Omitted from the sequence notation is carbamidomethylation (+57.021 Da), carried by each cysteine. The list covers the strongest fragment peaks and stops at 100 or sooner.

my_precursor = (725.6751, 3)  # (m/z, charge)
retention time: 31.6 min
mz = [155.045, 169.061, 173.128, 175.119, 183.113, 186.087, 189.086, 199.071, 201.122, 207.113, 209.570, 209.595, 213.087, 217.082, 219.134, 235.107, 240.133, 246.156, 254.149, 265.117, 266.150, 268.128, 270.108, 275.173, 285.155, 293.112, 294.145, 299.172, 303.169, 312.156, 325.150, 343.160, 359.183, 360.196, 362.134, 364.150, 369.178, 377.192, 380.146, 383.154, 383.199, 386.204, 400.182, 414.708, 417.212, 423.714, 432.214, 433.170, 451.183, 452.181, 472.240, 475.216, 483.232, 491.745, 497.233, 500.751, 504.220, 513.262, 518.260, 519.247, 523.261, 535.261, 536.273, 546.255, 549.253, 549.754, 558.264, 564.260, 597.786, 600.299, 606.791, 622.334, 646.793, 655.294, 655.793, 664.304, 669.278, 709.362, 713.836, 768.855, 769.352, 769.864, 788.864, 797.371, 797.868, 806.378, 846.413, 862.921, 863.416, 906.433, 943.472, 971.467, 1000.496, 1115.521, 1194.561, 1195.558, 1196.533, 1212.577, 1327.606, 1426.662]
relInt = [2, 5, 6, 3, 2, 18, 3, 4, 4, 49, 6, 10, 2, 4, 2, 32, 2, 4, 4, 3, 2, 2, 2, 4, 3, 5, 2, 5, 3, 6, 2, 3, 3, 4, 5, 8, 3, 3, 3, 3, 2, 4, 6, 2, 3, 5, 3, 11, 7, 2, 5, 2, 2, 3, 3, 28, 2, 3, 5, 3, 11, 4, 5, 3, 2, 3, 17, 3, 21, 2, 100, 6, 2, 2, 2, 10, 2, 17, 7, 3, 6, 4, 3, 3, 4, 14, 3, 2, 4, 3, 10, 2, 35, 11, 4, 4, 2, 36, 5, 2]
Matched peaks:
y1 +R	175.119
y2 +A	246.156
y3 +N	360.196
y4 +Y	523.261
y5 +V	622.334
y6 +S	709.362
y7 +H	846.413
y7++	423.714
y8 +P	943.472
y8++	472.240
y9 +G	1000.496
y9++	500.751
y10 +N[+0.9840]	1115.521
y10++	558.264
y11 +P	1212.577
y11++	606.791
y12 +D	1327.606
y12++	664.304
y13 +V	1426.662
y13++	713.836
y15++ +GQ	806.378
y16++ +L	862.921
y17++ +S	906.433
b2 +AY	235.107
b3 +E	364.150
b4 +S	451.183
b5 +L	564.260
y7-H2O++	414.708
y9-H2O++	491.745
y10-H2O++	549.253
y10-NH3++	549.754
y11-H2O	1194.561
y11-NH3	1195.558
y11-H2O++	597.786
y12-H2O++	655.294
y12-NH3++	655.793
y14-H2O++	768.855
y14-NH3++	769.352
y15-H2O++	797.371
y15-NH3++	797.868
b4-H2O	433.170
b5-H2O	546.255
a2	207.113
a5	536.273
internal SL-CO	173.128
internal SL-H2O	183.113
internal GQ	186.087
internal ES-CO	189.086
internal ES-H2O	199.071
internal SL	201.122
internal DP	213.087
internal ES	217.082
internal YE-CO	265.117
internal PN[+0.9840]G	270.108
internal GQV	285.155
internal YE	293.112
internal LGQ	299.172
internal VDP	312.156
internal QVD	343.160
internal YES-H2O	362.134
internal YES	380.146
internal SLGQ	386.204
internal GQVD	400.182
internal PN[+0.9840]GPH	504.220
y16++ 13C	863.416
Sequences that fit:
1. AYESLGQVDPN[+0.9840]GPHSVYNAR [firm, 99%]
Mods: deamidation on N11 | Molecular formula: C94H139N27O33 | Error: +0.3 ppm | Share of listed intensity explained: 85% | Backbone bonds with an ion: 17 of 19 | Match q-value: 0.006 | Protein's organism: Dictyostelium discoideum | Precursor neutral mass: 2174.003 Da

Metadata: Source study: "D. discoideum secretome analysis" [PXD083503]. Taxonomy: Dictyostelium discoideum. Experimental condition: material: culture supernatant (secretome); treatment: starvation; time: 6 h; medium: phosphate buffer-sorbitol with 100 µM CaCl2. Cleavage enzyme: trypsin. Instrument for these spectra: Q Exactive.